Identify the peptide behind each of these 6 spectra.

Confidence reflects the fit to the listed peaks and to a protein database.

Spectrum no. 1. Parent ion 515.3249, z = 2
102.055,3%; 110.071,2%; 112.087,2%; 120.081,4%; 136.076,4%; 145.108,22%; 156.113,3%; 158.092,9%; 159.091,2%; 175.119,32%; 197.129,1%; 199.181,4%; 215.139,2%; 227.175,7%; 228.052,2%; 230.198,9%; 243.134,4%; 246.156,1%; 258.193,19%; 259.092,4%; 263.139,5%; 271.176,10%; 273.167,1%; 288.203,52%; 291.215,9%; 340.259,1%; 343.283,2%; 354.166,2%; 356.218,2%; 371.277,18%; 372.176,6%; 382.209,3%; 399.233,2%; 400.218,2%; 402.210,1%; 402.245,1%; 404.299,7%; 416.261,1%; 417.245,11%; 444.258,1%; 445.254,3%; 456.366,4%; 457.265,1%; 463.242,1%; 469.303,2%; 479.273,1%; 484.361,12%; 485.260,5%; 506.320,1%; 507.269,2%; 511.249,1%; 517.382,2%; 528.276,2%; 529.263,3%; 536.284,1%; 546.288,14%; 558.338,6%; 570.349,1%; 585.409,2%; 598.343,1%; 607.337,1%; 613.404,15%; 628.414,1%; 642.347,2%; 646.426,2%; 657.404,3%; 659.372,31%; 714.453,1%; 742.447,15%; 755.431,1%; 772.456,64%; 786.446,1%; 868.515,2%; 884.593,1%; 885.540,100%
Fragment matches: y1 +R at 175.119, y2 +L at 288.203, y3 +E at 417.245, y4 +E at 546.288, y5 +I at 659.372, y6 +L at 772.456, b1 +[iTRAQ4plex]-L at 258.193, b2 +L at 371.277, b3 +I at 484.361, b4 +E at 613.404, b5 +E at 742.447, y1-NH3 at 158.092, y2-NH3 at 271.176, y3-H2O at 399.233, y3-NH3 at 400.218, y4-H2O at 528.276, y4-NH3 at 529.263, y5-NH3 at 642.347, y6-NH3 at 755.431, a1 at 230.198, a2 at 343.283, a3 at 456.366, a4 at 585.409, a5 at 714.453, p-H2O^2+ at 506.320, int LI-CO at 199.181, int IE-CO at 215.139, int LI at 227.175, int IE at 243.134, int EE at 259.092, int IEE-H2O at 354.166, int LIE at 356.218, int IEE at 372.176, int LIEE at 485.260, imm(E) at 102.055, imm(R-NH3) at 112.087, tag ion at 145.108
Top candidate: [iTRAQ4plex]-LLIEELR
Estimated confidence: firm
Monoisotopic mass: 1028.6352 Da
Neutral mass: 1028.635 Da

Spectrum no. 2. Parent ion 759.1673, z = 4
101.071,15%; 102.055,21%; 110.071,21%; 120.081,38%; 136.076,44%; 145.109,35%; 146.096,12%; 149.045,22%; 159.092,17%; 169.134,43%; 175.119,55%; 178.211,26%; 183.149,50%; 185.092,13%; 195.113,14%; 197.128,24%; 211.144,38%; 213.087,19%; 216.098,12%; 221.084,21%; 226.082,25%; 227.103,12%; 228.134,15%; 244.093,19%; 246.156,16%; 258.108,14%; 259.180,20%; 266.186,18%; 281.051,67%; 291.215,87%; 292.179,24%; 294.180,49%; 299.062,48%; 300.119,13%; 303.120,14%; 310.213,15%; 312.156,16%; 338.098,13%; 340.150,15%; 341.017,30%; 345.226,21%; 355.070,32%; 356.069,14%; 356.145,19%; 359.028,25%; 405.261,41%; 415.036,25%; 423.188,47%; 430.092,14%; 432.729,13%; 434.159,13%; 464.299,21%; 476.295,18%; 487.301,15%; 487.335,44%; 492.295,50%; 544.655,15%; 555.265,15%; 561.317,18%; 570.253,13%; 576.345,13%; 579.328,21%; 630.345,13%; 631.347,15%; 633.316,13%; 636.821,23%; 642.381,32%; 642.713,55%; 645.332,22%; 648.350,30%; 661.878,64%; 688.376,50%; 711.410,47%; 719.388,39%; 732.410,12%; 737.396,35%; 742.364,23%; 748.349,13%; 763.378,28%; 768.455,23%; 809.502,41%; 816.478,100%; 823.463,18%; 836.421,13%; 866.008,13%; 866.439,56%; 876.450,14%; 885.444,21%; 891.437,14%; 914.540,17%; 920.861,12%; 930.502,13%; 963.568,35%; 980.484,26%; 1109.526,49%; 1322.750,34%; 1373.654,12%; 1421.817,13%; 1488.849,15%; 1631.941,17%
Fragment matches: y1 +K[iTRAQ4plex] at 291.215, y3 +PV at 487.335, y6 +PPQ at 809.502, y8^2+ +WR at 576.345, y10 +GN at 1322.750, y10^2+ at 661.878, y11 +V at 1421.817, y11^2+ at 711.410, y13 +PL at 1631.941, y13^2+ at 816.478, y13^3+ at 544.655, y14^2+ +V at 866.008, y15^2+ +P at 914.540, y16^3+ +P at 642.381, b2 +[iTRAQ4plex]-SL at 345.226, b3 +F at 492.295, b4 +S at 579.328, b6 +SA at 737.396, b7 +E at 866.439, b8 +N at 980.484, b9 +E at 1109.526, b4-H2O at 561.317, b5-H2O at 648.350, b6-H2O at 719.388, a3 at 464.299, int PPV at 294.180, int VPL at 310.213, imm(Q) at 101.071, imm(E) at 102.055, imm(F) at 120.081, imm(W) at 159.092, tag ion at 145.109, y16^3+ iso1 at 642.713
Top candidate: [iTRAQ4plex]-SLFSSAENEPPVPLVGNWRPPQPVK[iTRAQ4plex]
Estimated confidence: firm
Monoisotopic mass: 3032.6327 Da
Neutral mass: 3032.640 Da

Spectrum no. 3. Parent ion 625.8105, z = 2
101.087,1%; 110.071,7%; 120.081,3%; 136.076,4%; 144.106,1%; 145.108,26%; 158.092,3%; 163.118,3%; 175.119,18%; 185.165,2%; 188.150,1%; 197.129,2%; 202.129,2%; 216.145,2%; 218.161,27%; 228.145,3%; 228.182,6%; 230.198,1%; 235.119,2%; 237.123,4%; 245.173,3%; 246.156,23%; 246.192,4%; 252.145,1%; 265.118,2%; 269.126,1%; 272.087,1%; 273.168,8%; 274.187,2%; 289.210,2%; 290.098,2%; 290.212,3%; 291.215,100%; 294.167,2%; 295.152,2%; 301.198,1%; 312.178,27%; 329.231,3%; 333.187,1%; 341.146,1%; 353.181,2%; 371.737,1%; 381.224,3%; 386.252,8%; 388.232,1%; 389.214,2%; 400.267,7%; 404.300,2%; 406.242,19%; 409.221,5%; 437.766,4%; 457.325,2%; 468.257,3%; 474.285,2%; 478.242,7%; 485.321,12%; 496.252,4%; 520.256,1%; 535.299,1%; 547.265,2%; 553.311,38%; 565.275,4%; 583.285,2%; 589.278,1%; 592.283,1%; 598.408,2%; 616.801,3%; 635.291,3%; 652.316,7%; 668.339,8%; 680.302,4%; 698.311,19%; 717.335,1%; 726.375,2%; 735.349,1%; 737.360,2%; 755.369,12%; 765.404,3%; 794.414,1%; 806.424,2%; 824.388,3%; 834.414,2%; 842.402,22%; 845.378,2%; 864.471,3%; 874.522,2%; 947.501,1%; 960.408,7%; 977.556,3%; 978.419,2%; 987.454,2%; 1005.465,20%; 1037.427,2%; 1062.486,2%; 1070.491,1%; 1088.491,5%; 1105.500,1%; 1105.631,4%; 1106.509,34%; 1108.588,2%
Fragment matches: y1 +K[iTRAQ4plex] at 291.215, y2 +D at 406.242, y3 +F at 553.311, y4 +D at 668.339, y5 +S at 755.369, y6 +S at 842.402, y7 +Y at 1005.465, b1 +[iTRAQ4plex]-T at 246.156, b2 +Y at 409.221, b3 +S at 496.252, b4 +S at 583.285, b5 +D at 698.311, b6 +F at 845.378, b7 +D at 960.408, y1-NH3 at 274.187, y2-H2O at 388.232, y2-NH3 at 389.214, y3-H2O at 535.299, y5-H2O at 737.360, y6-H2O at 824.388, y7-H2O at 987.454, b3-H2O at 478.242, b4-H2O at 565.275, b5-H2O at 680.302, a1 at 218.161, a2 at 381.224, a3 at 468.257, p-H2O^2+ at 616.801, int SSD-H2O at 272.087, int SSD at 290.098, imm(F) at 120.081, imm(Y) at 136.076, tag ion at 145.108
Top candidate: [iTRAQ4plex]-TYSSDFDK[iTRAQ4plex]
Estimated confidence: firm
Monoisotopic mass: 1249.6070 Da
Neutral mass: 1249.606 Da

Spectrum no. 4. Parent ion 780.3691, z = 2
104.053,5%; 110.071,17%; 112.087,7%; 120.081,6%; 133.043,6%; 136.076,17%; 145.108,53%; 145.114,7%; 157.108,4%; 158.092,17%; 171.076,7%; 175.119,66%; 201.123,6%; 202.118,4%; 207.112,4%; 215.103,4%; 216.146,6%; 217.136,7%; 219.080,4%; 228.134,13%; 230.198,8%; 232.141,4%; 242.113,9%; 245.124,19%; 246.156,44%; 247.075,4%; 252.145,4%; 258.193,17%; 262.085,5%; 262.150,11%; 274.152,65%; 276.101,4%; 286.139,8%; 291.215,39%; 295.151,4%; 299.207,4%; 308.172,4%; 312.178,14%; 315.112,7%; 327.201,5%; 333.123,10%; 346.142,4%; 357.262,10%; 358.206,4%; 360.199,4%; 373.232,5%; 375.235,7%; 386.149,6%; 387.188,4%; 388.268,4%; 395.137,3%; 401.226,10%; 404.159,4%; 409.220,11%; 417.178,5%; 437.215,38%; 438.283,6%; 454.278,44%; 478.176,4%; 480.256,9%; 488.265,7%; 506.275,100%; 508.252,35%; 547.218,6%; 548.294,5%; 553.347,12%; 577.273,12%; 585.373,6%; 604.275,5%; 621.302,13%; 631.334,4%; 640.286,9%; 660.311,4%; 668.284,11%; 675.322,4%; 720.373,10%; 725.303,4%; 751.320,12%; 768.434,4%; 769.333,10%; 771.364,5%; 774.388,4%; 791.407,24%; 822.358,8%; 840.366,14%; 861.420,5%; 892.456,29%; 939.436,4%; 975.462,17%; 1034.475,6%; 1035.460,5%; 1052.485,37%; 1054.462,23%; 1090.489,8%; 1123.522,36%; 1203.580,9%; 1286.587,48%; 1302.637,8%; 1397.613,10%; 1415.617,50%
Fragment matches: y1 +R at 175.119, y2 +S at 262.150, y3 +I at 375.235, y4 +M at 506.275, y5 +D at 621.302, y6 +V at 720.373, y7 +A at 791.407, y8 +T at 892.456, y9 +C[Carbamidomethyl] at 1052.485, y10 +A at 1123.522, y11 +Y at 1286.587, b1 +[iTRAQ4plex]-E at 274.152, b2 +Y at 437.215, b3 +A at 508.252, b4 +C[Carbamidomethyl] at 668.284, b5 +T at 769.333, b6 +A at 840.366, b7 +V at 939.436, b8 +D at 1054.462, y1-H2O at 157.108, y1-NH3 at 158.092, y2-NH3 at 245.124, y3-NH3 at 358.206, y4-H2O at 488.265, y5-NH3 at 604.275, y7-NH3 at 774.388, y9-H2O at 1034.475, y9-NH3 at 1035.460, b5-H2O at 751.320, b6-H2O at 822.358, a1 at 246.156, a2 at 409.220, a3 at 480.256, a4 at 640.286, p-H2O^2+ at 771.364, int IS at 201.123, int VD at 215.103, int DM-CO at 219.080, int DM at 247.075, int C[Carbamidomethyl]T at 262.085, int AVD at 286.139, int AC[Carbamidomethyl]T-H2O at 315.112, int AC[Carbamidomethyl]T at 333.123, int VDM at 346.142, int TAVD at 387.188, int YAC[Carbamidomethyl] at 395.137, int AC[Carbamidomethyl]TA at 404.159, int AVDM at 417.178, imm(M) at 104.053, imm(R-NH3) at 112.087, imm(C(cam)) at 133.043, imm(Y) at 136.076, tag ion at 145.108
Top candidate: [iTRAQ4plex]-EYAC[Carbamidomethyl]TAVDMISR
Estimated confidence: firm
Monoisotopic mass: 1558.7241 Da
Neutral mass: 1558.724 Da

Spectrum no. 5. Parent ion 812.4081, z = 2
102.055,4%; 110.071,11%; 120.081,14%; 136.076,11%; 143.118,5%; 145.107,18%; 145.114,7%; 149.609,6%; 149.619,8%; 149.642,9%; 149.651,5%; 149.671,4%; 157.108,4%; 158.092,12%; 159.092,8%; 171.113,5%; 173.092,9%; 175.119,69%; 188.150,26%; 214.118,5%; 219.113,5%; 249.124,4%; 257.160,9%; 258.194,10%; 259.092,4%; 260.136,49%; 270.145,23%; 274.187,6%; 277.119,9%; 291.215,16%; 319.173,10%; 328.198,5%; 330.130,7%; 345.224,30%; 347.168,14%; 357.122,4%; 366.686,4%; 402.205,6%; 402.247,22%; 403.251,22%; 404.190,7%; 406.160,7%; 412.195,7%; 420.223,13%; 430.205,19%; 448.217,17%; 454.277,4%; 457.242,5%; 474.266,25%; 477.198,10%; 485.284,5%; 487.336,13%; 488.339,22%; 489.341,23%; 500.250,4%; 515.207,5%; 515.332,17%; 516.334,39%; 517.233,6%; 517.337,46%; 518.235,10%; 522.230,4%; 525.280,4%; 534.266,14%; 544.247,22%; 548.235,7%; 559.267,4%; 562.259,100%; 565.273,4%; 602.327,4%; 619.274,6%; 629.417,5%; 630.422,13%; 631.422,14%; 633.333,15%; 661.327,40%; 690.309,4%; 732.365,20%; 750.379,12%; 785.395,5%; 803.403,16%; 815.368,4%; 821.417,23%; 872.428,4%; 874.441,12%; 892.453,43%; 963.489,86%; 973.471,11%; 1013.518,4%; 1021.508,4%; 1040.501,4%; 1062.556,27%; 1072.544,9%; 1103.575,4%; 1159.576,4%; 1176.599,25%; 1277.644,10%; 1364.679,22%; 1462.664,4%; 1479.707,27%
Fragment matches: y1 +R at 175.119, y2 +V at 274.187, y3 +A at 345.224, y4 +E at 474.266, y6 +FE at 750.379, y7 +A at 821.417, y8 +A at 892.453, y9 +A at 963.489, y10 +V at 1062.556, y11 +N at 1176.599, y12 +T at 1277.644, y13 +S at 1364.679, b1 +[iTRAQ4plex]-D at 260.136, b2 +S at 347.168, b3 +T at 448.217, b4 +N at 562.259, b5 +V at 661.327, b6 +A at 732.365, b7 +A at 803.403, b8 +A at 874.441, b9 +F at 1021.508, y1-H2O at 157.108, y1-NH3 at 158.092, y2-NH3 at 257.160, y3-NH3 at 328.198, y4-NH3 at 457.242, y7-H2O^2+ at 402.205, y11-NH3 at 1159.576, b3-H2O at 430.205, b4-H2O at 544.247, b7-H2O at 785.395, a2 at 319.173, a3 at 420.223, a4 at 534.266, a5 at 633.333, int VA-CO at 143.118, int VA at 171.113, int NV at 214.118, int AF at 219.113, int FE-CO at 249.124, int EE at 259.092, int FE at 277.119, int EEA at 330.130, int FEE at 406.160, int AFEE at 477.198, imm(E) at 102.055, imm(F) at 120.081
Top candidate: [iTRAQ4plex]-DSTNVAAAFEEAVR
Estimated confidence: firm
Monoisotopic mass: 1622.8022 Da
Neutral mass: 1622.802 Da

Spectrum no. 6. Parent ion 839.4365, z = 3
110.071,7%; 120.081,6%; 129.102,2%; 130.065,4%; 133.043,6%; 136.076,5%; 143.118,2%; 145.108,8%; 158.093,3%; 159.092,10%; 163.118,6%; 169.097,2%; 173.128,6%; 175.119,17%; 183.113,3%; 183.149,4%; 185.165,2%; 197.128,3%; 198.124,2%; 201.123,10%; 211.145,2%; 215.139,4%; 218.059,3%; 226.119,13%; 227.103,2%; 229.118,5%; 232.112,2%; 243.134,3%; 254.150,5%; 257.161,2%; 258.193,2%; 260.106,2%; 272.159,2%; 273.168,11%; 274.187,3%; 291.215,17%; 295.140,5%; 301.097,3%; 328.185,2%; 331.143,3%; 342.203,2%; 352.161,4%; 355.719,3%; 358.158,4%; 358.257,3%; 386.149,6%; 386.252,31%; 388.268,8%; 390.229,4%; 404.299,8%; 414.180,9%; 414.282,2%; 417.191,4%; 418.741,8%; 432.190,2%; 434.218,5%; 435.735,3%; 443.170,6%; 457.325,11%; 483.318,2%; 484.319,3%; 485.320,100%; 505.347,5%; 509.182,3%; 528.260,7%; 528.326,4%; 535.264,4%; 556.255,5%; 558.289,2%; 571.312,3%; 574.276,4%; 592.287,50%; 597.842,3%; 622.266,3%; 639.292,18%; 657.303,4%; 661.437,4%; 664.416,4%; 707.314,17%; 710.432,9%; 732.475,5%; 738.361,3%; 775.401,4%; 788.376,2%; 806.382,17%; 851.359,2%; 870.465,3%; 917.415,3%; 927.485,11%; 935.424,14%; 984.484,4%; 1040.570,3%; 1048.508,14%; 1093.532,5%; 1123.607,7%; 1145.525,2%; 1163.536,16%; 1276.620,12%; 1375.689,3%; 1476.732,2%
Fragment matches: y1 +R at 175.119, y2 +V at 274.187, y3 +C[Carbamidomethyl] at 434.218, y4 +T at 535.264, y5 +G at 592.287, y6 +D at 707.314, y7 +V at 806.382, y8 +E at 935.424, y9 +L at 1048.508, y10 +D at 1163.536, y11 +I at 1276.620, y12 +V at 1375.689, y13 +T at 1476.732, b1 +[iTRAQ4plex]-Q at 273.168, b2 +L at 386.252, b3 +V at 485.320, b5 +PQ at 710.432, b6 +C[Carbamidomethyl] at 870.465, b7 +G at 927.485, b8 +L at 1040.570, y1-NH3 at 158.093, y2-NH3 at 257.161, y3-NH3 at 417.191, y5-H2O at 574.276, y7-H2O at 788.376, y8-H2O at 917.415, y10-H2O at 1145.525, b9-H2O at 1123.607, a2 at 358.257, a3 at 457.325, int TV-CO at 173.128, int TV-H2O at 183.113, int VP at 197.128, int PQ-CO at 198.124, int TV at 201.123, int LT at 215.139, int C[Carbamidomethyl]G at 218.059, int PQ at 226.119, int ID at 229.118, int C[Carbamidomethyl]V-CO at 232.112, int LE at 243.134, int GLT-H2O at 254.150, int C[Carbamidomethyl]V at 260.106, int GLT at 272.159, int VID at 328.185, int C[Carbamidomethyl]GL at 331.143, int IDL at 342.203, int DLE at 358.158, int PQC[Carbamidomethyl] at 386.149, int C[Carbamidomethyl]GLT at 432.190, int PQC[Carbamidomethyl]G at 443.170, int PQC[Carbamidomethyl]GL at 556.255, int PQC[Carbamidomethyl]GLT at 657.303, imm(C(cam)) at 133.043, tag ion at 145.108
Top candidate: [iTRAQ4plex]-QLVPQC[Carbamidomethyl]GLTVIDLEVDGTC[Carbamidomethyl]VR
Estimated confidence: firm
Monoisotopic mass: 2515.2896 Da
Neutral mass: 2515.288 Da

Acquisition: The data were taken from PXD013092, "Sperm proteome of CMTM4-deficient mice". Material from Mus musculus was analysed. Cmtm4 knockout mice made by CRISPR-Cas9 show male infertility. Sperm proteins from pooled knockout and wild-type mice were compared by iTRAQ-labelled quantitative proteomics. Recorded for this sample: material: sperm; itraq mix: Cmtm4 knockout and wild type. The proteins were cleaved with trypsin. Instrument = Q Exactive.